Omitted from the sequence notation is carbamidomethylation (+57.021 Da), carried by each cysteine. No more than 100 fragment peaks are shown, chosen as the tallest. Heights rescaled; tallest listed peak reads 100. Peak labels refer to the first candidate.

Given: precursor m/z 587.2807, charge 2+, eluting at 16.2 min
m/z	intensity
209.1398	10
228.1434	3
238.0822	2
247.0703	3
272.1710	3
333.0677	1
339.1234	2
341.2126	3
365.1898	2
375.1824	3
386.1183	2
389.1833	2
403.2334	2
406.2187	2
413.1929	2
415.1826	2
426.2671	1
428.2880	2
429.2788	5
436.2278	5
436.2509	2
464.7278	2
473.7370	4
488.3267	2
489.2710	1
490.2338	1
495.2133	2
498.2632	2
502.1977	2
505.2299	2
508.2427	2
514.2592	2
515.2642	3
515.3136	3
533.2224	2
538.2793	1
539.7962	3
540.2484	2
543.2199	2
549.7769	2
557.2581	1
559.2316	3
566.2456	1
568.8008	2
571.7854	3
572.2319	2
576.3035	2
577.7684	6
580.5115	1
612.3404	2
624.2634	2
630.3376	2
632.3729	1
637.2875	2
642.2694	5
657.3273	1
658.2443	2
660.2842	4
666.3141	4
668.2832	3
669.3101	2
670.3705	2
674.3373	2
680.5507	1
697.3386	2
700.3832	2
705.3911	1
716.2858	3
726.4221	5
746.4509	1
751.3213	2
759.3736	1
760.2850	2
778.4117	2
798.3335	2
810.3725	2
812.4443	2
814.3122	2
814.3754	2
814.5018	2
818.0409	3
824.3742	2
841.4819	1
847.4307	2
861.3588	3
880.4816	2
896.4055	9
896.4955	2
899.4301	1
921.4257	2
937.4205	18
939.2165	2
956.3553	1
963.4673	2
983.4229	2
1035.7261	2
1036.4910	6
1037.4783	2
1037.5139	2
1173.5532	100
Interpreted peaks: [(508.2427, "y4"), (637.2875, "y5"), (937.4205, "y9"), (1036.4910, "y10"), (365.1898, "b4"), (436.2278, "b5"), (666.3141, "b7"), (896.4055, "b9"), (389.1833, "y3-H2O"), (490.2338, "y4-H2O"), (375.1824, "b8-H2O^2"), (505.2299, "b10-H2O^2"), (209.1398, "a2"), (1173.5532, "p")]
Candidate peptides:
- HVGAATETEMK [99%]
Formula: C48H80N14O18S
Monoisotopic mass: 1172.5496 Da
Error: -2.3 ppm
Bond coverage: 7 of 10
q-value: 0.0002
Cleavage: one end was not made by the enzyme

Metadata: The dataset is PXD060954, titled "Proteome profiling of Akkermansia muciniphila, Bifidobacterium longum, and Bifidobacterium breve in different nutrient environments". The sample was obtained from Akkermansia muciniphila ATCC BAA-835. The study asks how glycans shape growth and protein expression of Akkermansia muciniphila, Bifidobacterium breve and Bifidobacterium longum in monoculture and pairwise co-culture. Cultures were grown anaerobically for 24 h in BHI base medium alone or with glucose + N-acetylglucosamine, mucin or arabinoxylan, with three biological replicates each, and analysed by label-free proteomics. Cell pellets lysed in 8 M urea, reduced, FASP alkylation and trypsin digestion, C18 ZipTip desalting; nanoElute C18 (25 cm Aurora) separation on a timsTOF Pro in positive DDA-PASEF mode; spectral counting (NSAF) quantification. Conditions of this sample: strain: ATCC BAA-835; treatment: monoculture; medium: BHI base medium; material: cell pellet; time: 24 h. The peptides come from proteins digested with trypsin. Instrument = timsTOF Pro.